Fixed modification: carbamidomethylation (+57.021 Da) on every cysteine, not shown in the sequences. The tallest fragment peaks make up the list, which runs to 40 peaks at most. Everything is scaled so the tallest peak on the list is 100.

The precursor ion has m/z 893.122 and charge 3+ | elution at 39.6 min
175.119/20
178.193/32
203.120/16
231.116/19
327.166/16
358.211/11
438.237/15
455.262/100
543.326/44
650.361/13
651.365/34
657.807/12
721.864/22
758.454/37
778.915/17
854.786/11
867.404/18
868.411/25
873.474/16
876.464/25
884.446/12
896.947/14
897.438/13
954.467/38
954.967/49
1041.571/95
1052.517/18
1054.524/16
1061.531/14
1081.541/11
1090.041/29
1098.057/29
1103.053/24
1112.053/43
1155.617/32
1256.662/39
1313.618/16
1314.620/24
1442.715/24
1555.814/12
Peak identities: 358.211 y3 +PNK; 455.262 y4 +P; 854.786 y25+++; 868.411 b8; 1081.541 b10 +GR; 896.947 b18++; 954.467 b19++ +D; 1061.531 b21++ +IT; 1112.053 b22++ +T; 438.237 y4-NH3; 1052.517 b21-H2O++; 1103.053 b22-H2O++; 954.967 b19++ iso1
Peptide candidates: {"DGIARPEEGRPVVSGTGNDITTPPNK": 0.90}
Mods: none
Elemental formula: C112H185N35O41
Calculated mass: 2676.3467 Da
Intensity explained: 35%
Bond coverage: 8 of 25
Source protein: Isoform 3 of Microtubule-associated protein 4 (MAP4, P27816-3)
Protein positions: 489-514
Organism: Homo sapiens
Neutral mass: 2676.344 Da
Looks chimeric with: VMLGETNPADSKPGTIR, 2+, precursor 893.46. Ions: 175.119 y1; 231.116 b2; 543.326 y5; 758.454 y7; 1041.571 y10; 1155.617 y11; 1256.662 y12; 1555.814 y15

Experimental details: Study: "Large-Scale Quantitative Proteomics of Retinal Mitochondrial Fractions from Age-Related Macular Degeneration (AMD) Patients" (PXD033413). The sample under study is from Homo sapiens. Experimental condition: material: retinal pigment epithelium, organelle-enriched fraction; clinical group: early AMD (Minnesota Grading System stage 2). Proteolysis: trypsin. Note that the instrument was Orbitrap Fusion Lumos.